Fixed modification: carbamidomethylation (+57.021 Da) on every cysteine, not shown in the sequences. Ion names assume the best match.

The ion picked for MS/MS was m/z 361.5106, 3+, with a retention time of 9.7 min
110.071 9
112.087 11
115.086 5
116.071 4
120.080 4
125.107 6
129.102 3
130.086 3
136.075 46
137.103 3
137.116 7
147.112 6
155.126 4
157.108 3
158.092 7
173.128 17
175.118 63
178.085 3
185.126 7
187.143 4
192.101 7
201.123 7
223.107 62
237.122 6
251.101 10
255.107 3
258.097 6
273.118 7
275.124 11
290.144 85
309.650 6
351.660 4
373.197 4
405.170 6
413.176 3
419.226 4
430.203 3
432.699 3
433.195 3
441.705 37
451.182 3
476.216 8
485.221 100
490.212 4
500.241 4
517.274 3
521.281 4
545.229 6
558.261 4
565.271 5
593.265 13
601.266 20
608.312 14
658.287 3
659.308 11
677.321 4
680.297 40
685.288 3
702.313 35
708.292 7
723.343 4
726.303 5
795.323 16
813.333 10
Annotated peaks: 175.12 is y1 +R | 290.14 is y2 +D | 405.17 is y3 +D | 309.65 is y5++ +GR | 441.71 is y7++ +YT | 485.22 is y8++ +S | 201.12 is b2 +LS | 157.11 is y1-H2O | 158.09 is y1-NH3 | 273.12 is y2-NH3 | 601.27 is y5-NH3 | 702.31 is y6-NH3 | 351.66 is y6-NH3++ | 432.70 is y7-H2O++ | 433.20 is y7-NH3++ | 476.22 is y8-H2O++ | 173.13 is a2 | 223.11 is int. SY-CO | 251.10 is int. SY | 430.20 is int. TGRD | 112.09 is imm(R-NH3) | 136.08 is imm(Y)
Peptide matches: {"LSYTGRDDR": "99%"}
Mods: none
Theoretical neutral mass: 1081.5152 Da
Error: -4.9 ppm
Share of listed intensity explained: 67%
Cleavages seen: 6 of 8
Source protein: Cap-specific mRNA (nucleoside-2'-O-)-methyltransferase 1 (CMTR1, Q8N1G2)
Taxon: Homo sapiens

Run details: The specimen is from Homo sapiens. Experimental condition: strain: HEK293; material: cells; extract: total proteome; method: SILAC labelling; fraction: 11. Digestion: trypsin. Peptide fragmentation: HCD.